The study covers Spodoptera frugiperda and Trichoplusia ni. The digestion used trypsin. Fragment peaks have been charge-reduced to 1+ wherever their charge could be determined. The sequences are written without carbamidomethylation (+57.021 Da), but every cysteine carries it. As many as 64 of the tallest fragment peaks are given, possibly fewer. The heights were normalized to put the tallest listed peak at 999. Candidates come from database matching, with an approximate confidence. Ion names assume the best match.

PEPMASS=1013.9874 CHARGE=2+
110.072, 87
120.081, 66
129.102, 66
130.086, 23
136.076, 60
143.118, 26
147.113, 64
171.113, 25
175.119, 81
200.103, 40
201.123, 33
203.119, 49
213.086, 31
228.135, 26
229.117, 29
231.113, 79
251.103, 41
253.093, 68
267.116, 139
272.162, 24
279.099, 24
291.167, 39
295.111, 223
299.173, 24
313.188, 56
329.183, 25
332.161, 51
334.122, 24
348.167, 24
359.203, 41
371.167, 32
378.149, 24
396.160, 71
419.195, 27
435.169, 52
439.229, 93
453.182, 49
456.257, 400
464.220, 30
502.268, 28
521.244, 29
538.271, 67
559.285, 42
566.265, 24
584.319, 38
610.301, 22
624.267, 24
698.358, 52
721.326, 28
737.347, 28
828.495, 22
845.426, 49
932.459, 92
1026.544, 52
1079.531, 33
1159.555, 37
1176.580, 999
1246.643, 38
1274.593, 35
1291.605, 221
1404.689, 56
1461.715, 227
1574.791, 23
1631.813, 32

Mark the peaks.
y1: 175.119
y3: 359.203
y4: 456.257
y5: 584.319
y6: 698.358
y7: 845.426
y8: 932.459
y9: 1079.531
y10: 1176.580
y11: 1291.605
y12: 1404.689
y13: 1461.715
y14: 1574.791
y15: 1631.813
b2: 295.111
b3: 396.160
b4: 453.182
b5: 566.265
y4-NH3: 439.229
y10-NH3: 1159.555
b2-CH4SO: 231.113
b3-CH4SO: 332.161
b3-H2O: 378.149
b4-H2O: 435.169
b5-CH4SO: 502.268
b6-CH4SO: 559.285
a2: 267.116
a5: 538.271
int GL-CO: 143.118
int GL: 171.113
int ID-CO: 201.123
int DP: 213.086
int GLG: 228.135
int ID: 229.117
int TGL: 272.162
int TGLG: 329.183
int PFSFNQ: 721.326
immonium F: 120.081

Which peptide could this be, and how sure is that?
M(ox)FTGLGIDPFSFNQPPSR
Confidence in the match: 0.99
Alternative assignments: -

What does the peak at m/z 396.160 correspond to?
m/z 396.160 is identified as b3, representing the first 3 residues (MFT), charge 1+.

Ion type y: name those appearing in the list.
y1, y3, y4, y5, y6, y7, y8, y9, y10, y11, y12, y13, y14 and y15.